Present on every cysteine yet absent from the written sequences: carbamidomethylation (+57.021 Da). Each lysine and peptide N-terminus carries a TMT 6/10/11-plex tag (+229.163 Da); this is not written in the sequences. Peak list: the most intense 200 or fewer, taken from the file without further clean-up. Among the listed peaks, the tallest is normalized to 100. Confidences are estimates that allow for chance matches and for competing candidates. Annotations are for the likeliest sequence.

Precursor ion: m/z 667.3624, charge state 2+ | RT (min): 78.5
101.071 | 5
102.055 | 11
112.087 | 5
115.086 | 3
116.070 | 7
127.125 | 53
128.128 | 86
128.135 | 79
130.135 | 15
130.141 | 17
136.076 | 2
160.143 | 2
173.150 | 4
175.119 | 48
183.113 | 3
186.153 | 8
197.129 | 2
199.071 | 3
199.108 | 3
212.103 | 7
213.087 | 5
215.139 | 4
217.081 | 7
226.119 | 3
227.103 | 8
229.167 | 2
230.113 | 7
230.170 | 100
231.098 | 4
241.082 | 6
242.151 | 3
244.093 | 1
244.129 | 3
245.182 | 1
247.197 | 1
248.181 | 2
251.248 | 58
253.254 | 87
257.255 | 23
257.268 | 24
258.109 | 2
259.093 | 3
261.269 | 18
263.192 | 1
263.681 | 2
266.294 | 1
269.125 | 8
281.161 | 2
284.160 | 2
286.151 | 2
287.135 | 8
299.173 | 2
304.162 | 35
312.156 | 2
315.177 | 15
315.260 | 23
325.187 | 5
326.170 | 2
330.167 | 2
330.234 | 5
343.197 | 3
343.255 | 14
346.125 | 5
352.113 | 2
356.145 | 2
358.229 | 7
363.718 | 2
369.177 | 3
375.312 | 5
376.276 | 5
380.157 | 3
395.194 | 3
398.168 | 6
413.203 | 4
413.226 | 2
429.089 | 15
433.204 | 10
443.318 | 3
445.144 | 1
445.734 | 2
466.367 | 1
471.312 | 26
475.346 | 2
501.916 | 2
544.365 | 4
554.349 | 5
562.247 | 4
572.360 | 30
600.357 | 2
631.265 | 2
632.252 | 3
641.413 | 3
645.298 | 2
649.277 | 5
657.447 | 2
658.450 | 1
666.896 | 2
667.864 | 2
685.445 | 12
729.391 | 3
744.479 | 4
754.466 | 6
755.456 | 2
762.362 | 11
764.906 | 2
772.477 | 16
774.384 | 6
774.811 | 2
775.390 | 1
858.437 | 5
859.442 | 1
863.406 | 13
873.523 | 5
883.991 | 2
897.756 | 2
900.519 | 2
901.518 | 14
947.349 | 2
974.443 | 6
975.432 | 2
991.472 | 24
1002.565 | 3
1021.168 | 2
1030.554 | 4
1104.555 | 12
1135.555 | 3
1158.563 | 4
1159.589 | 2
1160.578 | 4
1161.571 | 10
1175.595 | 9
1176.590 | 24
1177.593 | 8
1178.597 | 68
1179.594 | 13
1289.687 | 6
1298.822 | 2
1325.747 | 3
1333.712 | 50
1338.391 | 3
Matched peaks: 175.119 y1, 304.162 y2, 433.204 y3, 562.247 y4, 649.277 y5, 762.362 y6, 863.406 y7, 991.472 y8, 343.255 b1, 471.312 b2, 572.360 b3, 685.445 b4, 772.477 b5, 901.518 b6, 1030.554 b7, 286.151 y2-H2O, 287.135 y2-NH3, 631.265 y5-H2O, 632.252 y5-NH3, 974.443 y8-NH3, 554.349 b3-H2O, 754.466 b5-H2O, 755.456 b5-NH3, 315.260 a1, 443.318 a2, 544.365 a3, 657.447 a4, 744.479 a5, 873.523 a6, 1002.565 a7, 1333.712 p, 312.156 int LSE-H2O, 325.187 int QTL-H2O, 330.167 int LSE, 343.197 int QTL, 346.125 int SEE, 101.071 imm. Q, 102.055 imm. E, 112.087 imm. R-NH3, 230.170 whole tag, 127.125 reporter, 128.128 reporter, 128.135 reporter, 130.135 reporter, 130.141 reporter, 658.450 a4 13C
Proposed sequence: IQTLSEEER
Estimated confidence: 0.99
Modifications: only the fixed ones
Precursor mass error: +1.1 ppm
Matched intensity: 55%
Bonds covered: 8 of 8
Source protein: Pterin-4-alpha-carbinolamine dehydratase (A0A3Q2CG52)
Protein positions: 5-13
Taxon: Cyprinodon variegatus
Precursor neutral mass: 1332.710 Da
Order not fixed by the main ion series: none

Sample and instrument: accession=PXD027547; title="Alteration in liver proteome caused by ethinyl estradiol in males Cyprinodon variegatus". Organism: Cyprinodon variegatus. Sample conditions: run type: fraction series; material: liver; sex: male; TMT mix: 5 ethinyl estradiol 100 ng/L pools and 5 solvent control (DMSO) pools; time: 7 days exposure. Digestion protease: trypsin. Mass spectrometer: LTQ Orbitrap Elite.